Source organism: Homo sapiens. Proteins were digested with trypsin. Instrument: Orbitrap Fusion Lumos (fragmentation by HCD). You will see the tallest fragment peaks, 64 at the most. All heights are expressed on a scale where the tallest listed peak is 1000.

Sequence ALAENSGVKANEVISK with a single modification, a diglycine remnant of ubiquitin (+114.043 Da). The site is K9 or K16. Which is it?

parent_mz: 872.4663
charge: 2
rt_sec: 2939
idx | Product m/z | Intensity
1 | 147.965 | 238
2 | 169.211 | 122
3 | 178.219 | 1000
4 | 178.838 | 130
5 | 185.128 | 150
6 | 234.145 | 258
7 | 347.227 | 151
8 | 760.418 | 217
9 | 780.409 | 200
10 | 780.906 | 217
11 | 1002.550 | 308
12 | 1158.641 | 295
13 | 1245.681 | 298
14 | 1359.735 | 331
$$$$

The signal assigned to y2 at 234.145, y3 at 347.227 and y7 at 760.418 is compatible with K9 and not with K16. The answer is K9, corresponding to ALAENSGVK[GG]ANEVISK.

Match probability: 99%
Interpreted peaks: y12 at 1359.735, y8 at 1002.550, y11 at 1245.681, y10 at 1158.641, y2 at 234.145, y14^2 isotope at 780.906, y7 at 760.418, y14^2 at 780.409, y3 at 347.227, b2 at 185.128